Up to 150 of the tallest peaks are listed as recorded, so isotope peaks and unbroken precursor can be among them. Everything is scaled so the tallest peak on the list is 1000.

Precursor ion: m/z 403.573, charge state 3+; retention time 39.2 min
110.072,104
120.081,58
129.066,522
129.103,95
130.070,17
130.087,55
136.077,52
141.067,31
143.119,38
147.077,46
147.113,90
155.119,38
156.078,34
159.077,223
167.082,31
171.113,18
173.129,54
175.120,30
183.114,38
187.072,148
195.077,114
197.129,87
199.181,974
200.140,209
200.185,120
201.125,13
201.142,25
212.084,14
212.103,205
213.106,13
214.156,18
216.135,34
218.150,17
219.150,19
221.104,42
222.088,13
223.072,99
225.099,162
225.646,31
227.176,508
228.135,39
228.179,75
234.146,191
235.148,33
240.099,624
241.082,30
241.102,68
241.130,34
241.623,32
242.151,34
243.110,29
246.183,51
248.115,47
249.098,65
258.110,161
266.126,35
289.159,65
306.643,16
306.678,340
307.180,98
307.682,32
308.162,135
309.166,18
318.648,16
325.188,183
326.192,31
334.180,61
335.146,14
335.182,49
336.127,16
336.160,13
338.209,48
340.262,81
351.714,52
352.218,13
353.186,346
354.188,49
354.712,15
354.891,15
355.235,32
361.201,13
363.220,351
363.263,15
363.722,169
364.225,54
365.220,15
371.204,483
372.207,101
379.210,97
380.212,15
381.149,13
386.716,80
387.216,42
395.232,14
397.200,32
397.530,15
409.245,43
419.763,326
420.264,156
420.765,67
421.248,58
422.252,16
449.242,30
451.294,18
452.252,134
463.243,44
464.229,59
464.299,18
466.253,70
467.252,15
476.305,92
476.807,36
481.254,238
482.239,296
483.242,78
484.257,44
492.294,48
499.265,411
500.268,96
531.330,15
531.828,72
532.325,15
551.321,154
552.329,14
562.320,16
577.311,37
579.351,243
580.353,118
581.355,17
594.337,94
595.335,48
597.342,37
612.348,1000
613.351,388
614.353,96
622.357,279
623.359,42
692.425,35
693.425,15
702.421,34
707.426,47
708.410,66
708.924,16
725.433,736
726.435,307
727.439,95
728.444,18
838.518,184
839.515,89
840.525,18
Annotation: 147.11 y1 +K | 234.15 y2 +S | 371.20 y3 +H | 499.27 y4 +Q | 612.35 y5 +L | 306.68 y5^2+ | 725.43 y6 +L | 363.22 y6^2+ | 419.76 y7^2+ +L | 476.31 y8^2+ +I | 258.11 b2 +EQ | 129.10 y1-18 | 130.09 y1-17 | 216.14 y2-18 | 481.25 y4-18 | 482.24 y4-17 | 241.13 y4-18^2+ | 241.62 y4-17^2+ | 594.34 y5-18 | 707.43 y6-18 | 708.41 y6-17 | 531.33 y9-18^2+ | 240.10 b2-18 | 241.08 b2-17 | 353.19 b3-18 | 579.35 b5-18 | 199.18 internal-IL-28 | 214.16 internal-QI-28 | 225.10 internal-HS | 227.18 internal-IL | 242.15 internal-QI | 266.13 internal-QH | 340.26 internal-ILL | 355.24 internal-QIL | 379.21 internal-LQH | 492.29 internal-LLQH | 110.07 immonium H | 200.19 internal-IL-28 isotope | 228.18 internal-IL isotope | 235.15 y2 isotope | 241.10 b2-18 isotope | 307.18 y5^2+ isotope | 307.68 y5^2+ 2nd isotope | 354.19 b3-18 isotope | 363.72 y6^2+ isotope | 364.23 y6^2+ 2nd isotope | 372.21 y3 isotope | 380.21 internal-LQH isotope | 420.26 y7^2+ isotope | 420.77 y7^2+ 2nd isotope | 476.81 y8^2+ isotope | 483.24 y4-17 isotope | 500.27 y4 isotope | 580.35 b5-18 isotope | 581.36 b5-18 2nd isotope | 595.34 y5-18 isotope | 613.35 y5 isotope | 614.35 y5 2nd isotope | 726.44 y6 isotope | 727.44 y6 2nd isotope | 728.44 y6 3rd isotope
Top hit: EQILLLQHSK
Match confidence: 99%
Formula: C54H93N15O16; Theoretical neutral mass: 1207.6925 Da; Intensity explained: 68%; Bond coverage: 8 of 9; Protein match: PALM2-AKAP2 fusion protein (PALM2AKAP2, Q9Y2D5); Residues: 33-42; Protein's organism: Homo sapiens

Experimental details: The biological source of the sample is Homo sapiens. Fragmented using HCD.